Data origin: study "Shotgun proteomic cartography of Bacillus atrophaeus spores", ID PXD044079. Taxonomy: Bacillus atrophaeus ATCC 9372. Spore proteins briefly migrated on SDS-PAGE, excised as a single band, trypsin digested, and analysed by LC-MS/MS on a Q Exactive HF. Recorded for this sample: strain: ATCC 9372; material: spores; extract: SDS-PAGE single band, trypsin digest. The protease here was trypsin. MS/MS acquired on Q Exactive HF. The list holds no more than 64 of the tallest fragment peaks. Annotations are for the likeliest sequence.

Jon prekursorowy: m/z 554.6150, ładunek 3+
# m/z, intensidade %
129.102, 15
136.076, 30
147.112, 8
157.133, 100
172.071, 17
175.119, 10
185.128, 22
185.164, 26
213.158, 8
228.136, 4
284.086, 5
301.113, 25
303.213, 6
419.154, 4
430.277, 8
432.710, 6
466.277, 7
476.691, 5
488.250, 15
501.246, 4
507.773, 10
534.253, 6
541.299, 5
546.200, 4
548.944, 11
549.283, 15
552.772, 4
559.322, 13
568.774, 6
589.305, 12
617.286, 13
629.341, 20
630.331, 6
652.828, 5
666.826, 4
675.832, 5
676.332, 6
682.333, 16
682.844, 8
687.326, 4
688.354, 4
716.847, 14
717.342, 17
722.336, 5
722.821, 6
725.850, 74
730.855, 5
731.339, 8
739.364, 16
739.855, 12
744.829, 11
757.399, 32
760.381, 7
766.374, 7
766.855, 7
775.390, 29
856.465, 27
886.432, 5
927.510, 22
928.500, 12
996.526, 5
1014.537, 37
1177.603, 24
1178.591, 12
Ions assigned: y(1) +K = 147.112 | y(2) +R = 303.213 | y(3) +Y = 466.277 | y(4) +Y = 629.341 | y(5) +Q = 757.399 | y(6) +V = 856.465 | y(7) +A = 927.510 | y(8) +S = 1014.537 | y(8) 2+ = 507.773 | y(9) +Y = 1177.603 | y(9) 2+ = 589.305 | y(11) 2+ +GE = 682.333 | y(12) 2+ +N = 739.364 | b(2) +AI = 185.128 | y(1)-H2O = 129.102 | y(8)-H2O = 996.526 | a(2) = 157.133 | precursor-NH3 3+ = 548.944 | NG internal = 172.071 | IN internal = 228.136 | NGE internal = 301.113 | immonium Y = 136.076 | precursor-NH3 3+ isotope = 549.283
Leading candidate: AINGEYSAVQYYRK - very strong, 99%
Modified residues: none | Precursor mass error: +1.4 ppm | Explained intensity: 54% | Protein match: Electron carrier protein (BATR1942_02915, A0ABN3Z7X8) | Neutral mass: 1660.823 Da | Order taken from the database: A1-I2, G4-E5